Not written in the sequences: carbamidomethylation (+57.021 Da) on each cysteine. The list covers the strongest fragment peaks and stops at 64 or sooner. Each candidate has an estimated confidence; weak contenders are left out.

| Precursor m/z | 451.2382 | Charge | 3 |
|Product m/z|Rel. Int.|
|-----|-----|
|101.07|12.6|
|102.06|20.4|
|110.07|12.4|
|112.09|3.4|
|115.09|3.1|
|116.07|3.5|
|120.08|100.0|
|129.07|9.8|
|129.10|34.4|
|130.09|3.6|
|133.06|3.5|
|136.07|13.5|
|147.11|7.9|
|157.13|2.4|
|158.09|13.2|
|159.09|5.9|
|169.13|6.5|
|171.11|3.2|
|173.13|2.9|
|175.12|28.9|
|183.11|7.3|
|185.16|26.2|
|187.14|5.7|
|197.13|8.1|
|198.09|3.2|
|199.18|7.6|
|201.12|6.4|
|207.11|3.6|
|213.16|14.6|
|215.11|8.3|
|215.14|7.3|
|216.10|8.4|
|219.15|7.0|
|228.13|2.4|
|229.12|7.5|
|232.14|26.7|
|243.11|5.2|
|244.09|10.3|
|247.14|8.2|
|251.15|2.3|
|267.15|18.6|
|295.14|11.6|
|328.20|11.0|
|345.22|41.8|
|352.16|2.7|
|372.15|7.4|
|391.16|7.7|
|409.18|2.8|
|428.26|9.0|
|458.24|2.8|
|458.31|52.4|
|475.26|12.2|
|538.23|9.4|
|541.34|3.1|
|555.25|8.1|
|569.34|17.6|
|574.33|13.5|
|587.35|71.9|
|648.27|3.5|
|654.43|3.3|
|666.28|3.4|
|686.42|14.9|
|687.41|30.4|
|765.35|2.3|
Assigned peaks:
y1 +R: 175.12
y2 +G: 232.14
y3 +L: 345.22
y4 +I: 458.31
y5 +E: 587.35
y6 +V: 686.42
b2 +FF: 295.14
b4 +NQ(+0.98): 538.23
b5 +Q: 666.28
b6 +V: 765.35
y1-NH3: 158.09
y2-NH3: 215.11
y3-NH3: 328.20
y5-H2O: 569.34
b5-H2O: 648.27
a2: 267.15
internal LG: 171.11
internal VE-CO: 201.12
internal NQ(+0.98)-CO: 216.10
internal QV: 228.13
internal VE: 229.12
internal NQ(+0.98): 244.09
internal NQ(+0.98)Q: 372.15
internal FNQ(+0.98): 391.16
Imm-Q: 101.07
Imm-E: 102.06
Imm-R-NH3: 112.09
Imm-F: 120.08
Candidate: FFNQ(+0.98)QVEILGR (65%) or FFN(+0.98)QQVEILGR (30%)
The peaks do not settle the modification site.
From protein: Zona pellucida-binding protein 1 (ZPBP, Q9BS86)
Residues: 269-279
Protein's organism: Homo sapiens
Precursor neutral mass: 1350.693 Da

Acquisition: Sample: Homo sapiens. Recorded for this sample: material: ejaculated spermatozoa. Protease for the digest: trypsin. Fragmentation mode: HCD.